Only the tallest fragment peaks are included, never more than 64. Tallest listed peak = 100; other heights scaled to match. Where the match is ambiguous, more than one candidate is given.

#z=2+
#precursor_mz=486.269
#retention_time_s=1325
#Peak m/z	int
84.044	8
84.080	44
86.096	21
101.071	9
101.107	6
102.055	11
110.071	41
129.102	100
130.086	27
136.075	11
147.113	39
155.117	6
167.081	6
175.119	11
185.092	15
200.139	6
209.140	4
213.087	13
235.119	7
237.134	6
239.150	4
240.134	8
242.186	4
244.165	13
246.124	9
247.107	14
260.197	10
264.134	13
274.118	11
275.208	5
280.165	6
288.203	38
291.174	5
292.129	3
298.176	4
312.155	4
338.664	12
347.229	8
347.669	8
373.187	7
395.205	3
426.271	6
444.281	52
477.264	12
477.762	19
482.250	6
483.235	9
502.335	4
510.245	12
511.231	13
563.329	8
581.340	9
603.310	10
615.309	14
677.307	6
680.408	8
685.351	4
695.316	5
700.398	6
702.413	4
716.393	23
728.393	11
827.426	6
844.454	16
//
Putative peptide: QYVHPSIK (confidence 99%)
PTMs: none
Elemental formula: C45H70N12O12
Theoretical neutral mass: 970.5236 Da
Explained intensity: 65%
Bond coverage: 6 of 7
Protein match: Large ribosomal subunit protein uL6 (rplF, A0A2A6EDS4)
Location: 35-42
Species: Prevotella intermedia
Specificity: one end was not made by the enzyme
Explained peaks: [(84.044, "Imm-Q-17"), (84.080, "Imm-K-17"), (86.096, "Imm-L/I"), (101.071, "a1"), (101.107, "Imm-K"), (110.071, "Imm-H"), (129.102, "y1-18"), (130.086, "y1-17"), (136.075, "Imm-Y"), (147.113, "y1"), (167.081, "PS-18 internal"), (185.092, "PS internal"), (209.140, "VH-28 internal"), (235.119, "HP internal"), (237.134, "VH internal"), (242.186, "y2-18"), (260.197, "y2"), (264.134, "a2"), (274.118, "b2-18"), (280.165, "PSI-18 internal"), (291.174, "y5^2"), (292.129, "b2"), (298.176, "PSI internal"), (347.229, "y3"), (347.669, "b6-18^2"), (373.187, "b3-18"), (426.271, "y4-18"), (444.281, "y4"), (477.264, "p-18^2"), (510.245, "b4-18"), (511.231, "b4-17"), (563.329, "y5-18"), (581.340, "y5"), (680.408, "y6"), (695.316, "b6-17")]

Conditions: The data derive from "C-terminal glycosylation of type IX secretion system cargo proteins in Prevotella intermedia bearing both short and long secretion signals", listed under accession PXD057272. Organism: Prevotella intermedia ATCC 25611 = DSM 20706. Sample details: strain: ATCC 25611; medium: brain-heart infusion and tryptic soy broth with hemin, vitamin K and cysteine; time: 24 h growth. Peptides were generated by digestion with trypsin. Acquisition was done on Orbitrap Fusion Lumos.